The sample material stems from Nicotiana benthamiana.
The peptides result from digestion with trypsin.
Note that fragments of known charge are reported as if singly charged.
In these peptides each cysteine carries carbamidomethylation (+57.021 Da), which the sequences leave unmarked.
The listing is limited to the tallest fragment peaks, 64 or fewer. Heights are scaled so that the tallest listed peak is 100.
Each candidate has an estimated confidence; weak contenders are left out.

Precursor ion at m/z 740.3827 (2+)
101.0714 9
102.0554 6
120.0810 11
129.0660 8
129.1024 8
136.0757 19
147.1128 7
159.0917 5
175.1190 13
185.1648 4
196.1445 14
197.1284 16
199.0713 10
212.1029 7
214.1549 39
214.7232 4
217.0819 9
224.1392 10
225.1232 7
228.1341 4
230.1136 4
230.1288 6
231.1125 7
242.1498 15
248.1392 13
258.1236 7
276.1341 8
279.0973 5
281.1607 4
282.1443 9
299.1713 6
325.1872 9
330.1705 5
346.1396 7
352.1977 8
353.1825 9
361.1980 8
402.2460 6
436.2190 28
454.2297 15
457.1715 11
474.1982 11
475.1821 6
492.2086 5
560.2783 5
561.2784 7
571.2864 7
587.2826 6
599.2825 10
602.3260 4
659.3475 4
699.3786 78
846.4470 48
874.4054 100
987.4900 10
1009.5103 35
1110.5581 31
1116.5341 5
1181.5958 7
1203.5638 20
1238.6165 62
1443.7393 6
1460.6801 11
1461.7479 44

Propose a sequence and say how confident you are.
QIGATYFPAENIR 99%

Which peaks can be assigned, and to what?
101.0714  a1+
102.0554  E immonium
120.0810  F immonium
129.0660  int GA
136.0757  Y immonium
175.1190  y1+
212.1029  int GAT-H2O
214.1549  a2+
224.1392  b2-H2O+
225.1232  b2-NH3+
228.1341  int NI
230.1136  int GAT
242.1498  b2+
281.1607  b3-H2O+
282.1443  b3-NH3+
299.1713  b3+
352.1977  b4-H2O+
353.1825  b4-NH3+
402.2460  y3+
454.2297  b5-NH3+
602.3260  y5+
699.3786  y6+
846.4470  y7+
1009.5103  y8+
1110.5581  y9+
1181.5958  y10+
1238.6165  y11+

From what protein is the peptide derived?
Eukaryotic translation initiation factor 5B (LOC104236592, A0A1U7XD98, Nicotiana sylvestris), residues 834 to 846; it is shared, with other genes numbering 4.